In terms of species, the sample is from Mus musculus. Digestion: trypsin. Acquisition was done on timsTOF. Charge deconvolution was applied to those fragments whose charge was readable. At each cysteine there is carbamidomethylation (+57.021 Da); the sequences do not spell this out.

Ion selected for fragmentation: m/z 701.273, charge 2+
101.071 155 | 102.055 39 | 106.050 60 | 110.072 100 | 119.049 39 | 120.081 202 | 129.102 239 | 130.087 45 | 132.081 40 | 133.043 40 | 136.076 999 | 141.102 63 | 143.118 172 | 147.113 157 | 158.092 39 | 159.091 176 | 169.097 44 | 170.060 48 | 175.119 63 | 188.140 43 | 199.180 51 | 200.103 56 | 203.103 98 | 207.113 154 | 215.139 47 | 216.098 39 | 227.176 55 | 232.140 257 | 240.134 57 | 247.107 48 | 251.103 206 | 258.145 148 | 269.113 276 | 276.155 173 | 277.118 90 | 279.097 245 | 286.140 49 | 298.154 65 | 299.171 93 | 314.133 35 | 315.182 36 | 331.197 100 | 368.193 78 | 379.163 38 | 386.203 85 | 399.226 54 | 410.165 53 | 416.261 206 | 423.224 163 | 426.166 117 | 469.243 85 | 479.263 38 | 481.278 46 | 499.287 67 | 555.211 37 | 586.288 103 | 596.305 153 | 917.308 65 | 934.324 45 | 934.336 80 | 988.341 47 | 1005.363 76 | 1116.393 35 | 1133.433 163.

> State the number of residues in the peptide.
The peptide is 11 residues long.

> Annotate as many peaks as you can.
106.050  y1 +S
269.113  y2 +Y
315.182  b2 +WK
934.336  b7
1133.433  b9 +AQ
251.103  y2-H2O
379.163  y3-H2O
298.154  b2-NH3
917.308  b7-NH3
988.341  b8-NH3
101.071  imm. Q
133.043  imm. C(cam)
136.076  imm. Y
159.091  imm. W

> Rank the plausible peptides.
WKDDNCDAQYS
Conf.: almost certain, 99%

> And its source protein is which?
Lithostathine-1 (Reg1, P43137), residues 148 to 158.

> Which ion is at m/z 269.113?
m/z 269.113 is assigned as y2, that is, the last 2 residues (YS), charge 1+.

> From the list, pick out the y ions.
y1 and y2.